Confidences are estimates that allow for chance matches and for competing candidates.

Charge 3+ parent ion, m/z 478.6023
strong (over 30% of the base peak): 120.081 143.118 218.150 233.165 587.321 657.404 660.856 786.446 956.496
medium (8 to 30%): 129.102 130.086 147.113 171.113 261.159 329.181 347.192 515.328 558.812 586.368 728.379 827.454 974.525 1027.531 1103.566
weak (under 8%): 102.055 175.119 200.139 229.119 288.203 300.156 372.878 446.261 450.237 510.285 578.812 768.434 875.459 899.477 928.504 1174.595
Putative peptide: IFGPGNRFVVEAK (near certain, 99%)
Mods: none | Calculated monoisotopic mass: 1432.7827 Da | Error: +1.7 ppm | Share of listed intensity explained: 56% | Cleavages seen: 8 of 12 | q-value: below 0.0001 | Protein: Histidinol dehydrogenase (Amuc_1714, B2UMH6) | Taxon: Akkermansia muciniphila
Peaks accounted for: {"y(1)": 147.113, "y(2)": 218.150, "y(3)": 347.192, "y(4)": 446.261, "y(9) 2+": 510.285, "y(10) 2+": 558.812, "y(10) 3+": 372.878, "y(11) 2+": 587.321, "y(12) 2+": 660.856, "b(2)": 261.159, "y(1)-H2O": 129.102, "y(1)-NH3": 130.086, "y(2)-H2O": 200.139, "y(3)-H2O": 329.181, "y(11)-NH3 2+": 578.812, "a(2)": 233.165, "int. VE": 229.119, "int. VEA": 300.156, "imm E": 102.055, "imm F": 120.081}

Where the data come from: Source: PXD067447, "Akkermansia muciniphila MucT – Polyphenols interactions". Sampled organism(s): Akkermansia muciniphila ATCC BAA-835. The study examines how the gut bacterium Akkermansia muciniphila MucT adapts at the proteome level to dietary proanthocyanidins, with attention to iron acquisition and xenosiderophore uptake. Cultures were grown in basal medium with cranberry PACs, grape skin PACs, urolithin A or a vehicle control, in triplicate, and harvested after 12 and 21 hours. Experimental condition: strain: MucT (ATCC BAA-835); material: cells; medium: basal medium; treatment: vehicle control; time: 21 h. Proteins were digested with trypsin. The spectra come from Orbitrap Exploris 480, and fragmentation was by HCD.